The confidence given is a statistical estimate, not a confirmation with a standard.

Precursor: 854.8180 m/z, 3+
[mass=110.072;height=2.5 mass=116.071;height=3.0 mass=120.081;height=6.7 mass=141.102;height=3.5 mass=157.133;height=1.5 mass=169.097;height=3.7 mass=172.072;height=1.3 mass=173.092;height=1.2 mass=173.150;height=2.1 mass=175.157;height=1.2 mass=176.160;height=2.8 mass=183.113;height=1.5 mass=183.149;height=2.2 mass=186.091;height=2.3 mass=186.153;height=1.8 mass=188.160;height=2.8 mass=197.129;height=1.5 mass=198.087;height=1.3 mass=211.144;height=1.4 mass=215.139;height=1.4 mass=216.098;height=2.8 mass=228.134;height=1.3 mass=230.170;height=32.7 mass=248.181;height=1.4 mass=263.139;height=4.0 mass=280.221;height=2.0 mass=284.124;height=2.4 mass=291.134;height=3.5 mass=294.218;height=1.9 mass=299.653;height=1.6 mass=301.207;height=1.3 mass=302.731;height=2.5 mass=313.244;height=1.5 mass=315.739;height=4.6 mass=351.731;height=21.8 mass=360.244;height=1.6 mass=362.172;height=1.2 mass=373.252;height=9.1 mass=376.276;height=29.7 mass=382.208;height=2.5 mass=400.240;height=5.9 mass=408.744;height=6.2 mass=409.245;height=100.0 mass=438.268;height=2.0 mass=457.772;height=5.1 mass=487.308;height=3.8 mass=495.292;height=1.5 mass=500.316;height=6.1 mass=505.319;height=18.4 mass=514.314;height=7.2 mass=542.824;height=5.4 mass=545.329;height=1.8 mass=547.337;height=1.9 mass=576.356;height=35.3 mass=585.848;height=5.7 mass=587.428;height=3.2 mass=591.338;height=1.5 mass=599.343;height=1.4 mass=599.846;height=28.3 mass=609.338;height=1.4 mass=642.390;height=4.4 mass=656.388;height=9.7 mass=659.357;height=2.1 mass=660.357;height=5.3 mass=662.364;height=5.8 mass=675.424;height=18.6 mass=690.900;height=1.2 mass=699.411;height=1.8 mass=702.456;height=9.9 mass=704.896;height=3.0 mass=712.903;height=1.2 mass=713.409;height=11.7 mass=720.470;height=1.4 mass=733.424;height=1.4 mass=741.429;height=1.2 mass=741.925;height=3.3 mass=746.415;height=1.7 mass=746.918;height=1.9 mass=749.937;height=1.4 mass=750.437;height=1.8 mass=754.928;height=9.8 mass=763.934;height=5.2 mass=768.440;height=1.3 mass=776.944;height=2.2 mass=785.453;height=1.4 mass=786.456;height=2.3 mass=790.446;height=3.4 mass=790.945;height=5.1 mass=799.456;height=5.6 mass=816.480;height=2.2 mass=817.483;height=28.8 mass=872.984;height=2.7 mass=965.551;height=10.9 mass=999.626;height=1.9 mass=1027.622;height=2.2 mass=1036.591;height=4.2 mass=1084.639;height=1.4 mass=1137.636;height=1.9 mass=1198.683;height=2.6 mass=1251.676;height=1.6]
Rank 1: [+229.1629]-K[+229.1629]DDPIGNLNTAFE[+14.0157]VAEK[+229.1629]
Assignment confidence: good, 85%
Other candidates: none found
Mods: a TMT 6/10/11-plex tag on the N-terminus, a TMT 6/10/11-plex tag on K1, methylation on E13 and a TMT 6/10/11-plex tag on K17
Elemental formula: C106[13C]12H191N24[15N]3O35
Bonds covered: 16 of 16
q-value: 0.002
Taxon: Mus musculus
Precursor neutral mass: 2561.432 Da
Stretches of unproven order: none
Peak identities: 120.081 immonium F, 172.072 internal GN, 173.092 internal TA, 183.149 internal PI-CO, 198.087 internal NT-H2O, 211.144 internal PI, 216.098 internal NT, 228.134 internal NL, 230.170 cleaved tag, 263.139 internal FE[+14.0157]-CO, 291.134 internal FE[+14.0157], 294.218 b(1)++, 351.731 b(2)++, 362.172 internal AFE[+14.0157], 376.276 y(1)+, 382.208 internal PIGN, 400.240 b(3)-H2O++, 409.245 b(3)++, 457.772 b(4)++, 487.308 y(2)-H2O+, 495.292 internal PIGNL, 505.319 y(2)+, 514.314 b(5)++, 542.824 b(6)++, 576.356 y(3)+, 587.428 b(1)+, 591.338 b(7)-NH3++, 599.846 b(7)++, 609.338 internal PIGNLN, 656.388 b(8)++, 675.424 y(4)+, 702.456 b(2)+, 704.896 b(9)-NH3++, 713.409 b(9)++, 754.928 b(10)-H2O++, 763.934 b(10)++, 790.446 b(11)-H2O++, 790.945 b(11)-NH3++, 799.456 b(11)++, 817.483 b(3)+, 872.984 b(12)++, 965.551 y(6)+, 999.626 a(5)+, 1027.622 b(5)+, 1036.591 y(7)+, 1084.639 b(6)+, 1137.636 y(8)+, 1198.683 b(7)+, 1251.676 y(9)+

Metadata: The origin of the sample is Mus musculus. Enzyme: trypsin. Instrument: Q Exactive, HCD.